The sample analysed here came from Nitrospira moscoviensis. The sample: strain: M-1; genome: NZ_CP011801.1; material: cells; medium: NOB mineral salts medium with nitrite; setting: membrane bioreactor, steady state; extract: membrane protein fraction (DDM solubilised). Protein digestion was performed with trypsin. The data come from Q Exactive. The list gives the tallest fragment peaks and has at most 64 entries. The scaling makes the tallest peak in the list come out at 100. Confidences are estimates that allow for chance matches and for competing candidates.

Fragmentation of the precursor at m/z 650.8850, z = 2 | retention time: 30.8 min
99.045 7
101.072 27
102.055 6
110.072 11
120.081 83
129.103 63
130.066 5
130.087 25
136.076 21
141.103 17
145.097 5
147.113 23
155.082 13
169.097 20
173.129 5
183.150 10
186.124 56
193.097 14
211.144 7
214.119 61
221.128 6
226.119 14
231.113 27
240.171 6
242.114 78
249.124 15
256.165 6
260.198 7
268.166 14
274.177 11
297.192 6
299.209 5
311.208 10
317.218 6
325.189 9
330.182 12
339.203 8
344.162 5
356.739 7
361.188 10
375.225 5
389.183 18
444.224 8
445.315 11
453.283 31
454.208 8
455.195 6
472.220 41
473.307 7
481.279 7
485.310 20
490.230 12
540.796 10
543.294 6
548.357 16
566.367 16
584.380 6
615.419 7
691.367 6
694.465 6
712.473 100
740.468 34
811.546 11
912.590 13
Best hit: [+27.9949]-NVFTVPGIGKLK (good, 85%) / another sequence or form (speculative, 15%)
Matched intensity: 66%; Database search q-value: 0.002; Observed mass: 1299.755 Da
Fragment matches:
y1	147.113
y2	260.198
y4	445.315
y6	615.419
y7	712.473
y7 2+	356.739
y8	811.546
y9	912.590
b2	242.114
b3	389.183
b4	490.230
y1-H2O	129.103
y1-NH3	130.087
b4-H2O	472.220
a2	214.119
a3	361.188
internal PG	155.082
internal GK	186.124
internal FT-CO	221.128
internal FT-H2O	231.113
internal FT	249.124
internal PGI	268.166
internal IGK	299.209
internal PGIG	325.189
internal PGIGK	453.283
internal PGIGKL	566.367
F immonium	120.081